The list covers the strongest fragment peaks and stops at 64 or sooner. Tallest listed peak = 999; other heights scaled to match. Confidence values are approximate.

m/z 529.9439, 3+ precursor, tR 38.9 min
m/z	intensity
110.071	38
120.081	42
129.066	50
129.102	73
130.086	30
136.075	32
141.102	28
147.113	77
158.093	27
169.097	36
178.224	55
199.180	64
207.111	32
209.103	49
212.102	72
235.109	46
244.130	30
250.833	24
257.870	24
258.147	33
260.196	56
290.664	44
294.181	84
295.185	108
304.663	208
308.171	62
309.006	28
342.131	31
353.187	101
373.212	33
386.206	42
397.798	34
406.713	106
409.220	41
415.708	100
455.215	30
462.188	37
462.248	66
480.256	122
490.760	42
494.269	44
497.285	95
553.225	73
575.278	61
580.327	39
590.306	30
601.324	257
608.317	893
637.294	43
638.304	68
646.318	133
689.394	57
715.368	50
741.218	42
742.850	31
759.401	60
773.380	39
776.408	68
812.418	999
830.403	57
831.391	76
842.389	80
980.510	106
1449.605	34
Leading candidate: AHVTAQPAPNPEDLK (0.99)
PTMs: none
Monoisotopic mass: 1586.8053 Da
Mass error: +2.9 ppm
Matched intensity: 67%
Measured neutral mass: 1586.810 Da
Residues whose order the peaks leave open: A1-H2, P11-D13
Peak assignments:
147.113	y1
260.196	y2
601.324	y5
715.368	y6
812.418	y7
406.713	y7(2+)
980.510	y9
490.760	y9(2+)
590.306	y11(2+)
209.103	b2
308.171	b3
409.220	b4
480.256	b5
608.317	b6
304.663	b6(2+)
353.187	b7(2+)
776.408	b8
129.102	y1-18
130.086	y1-17
462.248	b5-18
580.327	a6
141.102	internal PA-28
169.097	internal PA
212.102	internal PN
342.131	internal PED
455.215	internal PEDL
553.225	internal PNPED
110.071	H immonium

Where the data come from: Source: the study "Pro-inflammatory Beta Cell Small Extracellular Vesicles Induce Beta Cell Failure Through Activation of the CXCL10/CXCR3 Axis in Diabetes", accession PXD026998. Source species: Mus musculus. The sample: strain: MIN6; material: small extracellular vesicles from beta cells. Cleaved with trypsin. Acquisition: HCD on Orbitrap Fusion Lumos.